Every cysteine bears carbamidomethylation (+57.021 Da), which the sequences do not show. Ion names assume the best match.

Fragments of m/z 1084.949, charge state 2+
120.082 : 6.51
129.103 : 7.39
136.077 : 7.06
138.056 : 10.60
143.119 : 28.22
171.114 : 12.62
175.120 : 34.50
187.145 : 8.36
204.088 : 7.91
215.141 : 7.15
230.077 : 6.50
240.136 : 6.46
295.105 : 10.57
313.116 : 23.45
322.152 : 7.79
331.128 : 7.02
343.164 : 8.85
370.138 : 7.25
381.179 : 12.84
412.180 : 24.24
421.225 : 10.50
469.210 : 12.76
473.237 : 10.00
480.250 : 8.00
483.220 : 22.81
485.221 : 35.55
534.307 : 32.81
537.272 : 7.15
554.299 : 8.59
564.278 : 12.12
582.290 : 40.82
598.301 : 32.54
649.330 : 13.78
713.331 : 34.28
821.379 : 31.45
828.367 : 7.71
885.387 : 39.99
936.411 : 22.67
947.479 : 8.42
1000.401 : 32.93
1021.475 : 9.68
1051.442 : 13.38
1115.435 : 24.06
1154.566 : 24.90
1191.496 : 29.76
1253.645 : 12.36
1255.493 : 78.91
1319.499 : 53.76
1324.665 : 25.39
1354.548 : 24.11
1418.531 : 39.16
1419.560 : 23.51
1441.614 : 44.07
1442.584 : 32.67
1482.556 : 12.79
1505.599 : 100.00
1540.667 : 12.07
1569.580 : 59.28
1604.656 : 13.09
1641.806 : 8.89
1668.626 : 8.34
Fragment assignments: {"imm. Y": 136.077, "a2": 143.119, "b2": 171.114, "y1": 175.120, "GDG internal": 230.077, "y2": 322.152, "GDGT internal": 331.128, "b4": 343.164, "b6-H2O": 483.220, "y3": 485.221, "y4-CH4SO": 534.307, "b7-H2O": 582.290, "y4": 598.301, "y5-CH4SO": 649.330, "y5": 713.331, "y7-CH4SO": 821.379, "y6": 828.367, "y7": 885.387, "y8-CH4SO": 936.411, "y8": 1000.401, "y9-CH4SO": 1051.442, "y9": 1115.435, "y11-CH4SO": 1255.493, "y11": 1319.499, "y12": 1482.556, "y13-CH4SO": 1505.599, "y13": 1569.580, "y14-CH4SO": 1604.656, "y14": 1668.626}
Ranking:
  GIGDGTVSYGM[Oxidation]DDGDDIYM[Oxidation]R - 99%
Elemental formula: C88H133N23O37S2
Calculated monoisotopic mass: 2167.8674 Da
Matched intensity: 62%
Bond coverage: 15 of 19
Observed mass: 2167.883 Da
Stretches of unproven order: G1-I2, G3-D4, G5-T6, G10-M11

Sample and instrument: Sampled organism(s): Arabidopsis thaliana. Experimental condition: strain: Col-0; genotype: wild type; material: seedlings (cotyledons); treatment: lincomycin; time: 6 days after sowing; extract: soluble protein fraction. Cleaved with trypsin. The data come from Q Exactive.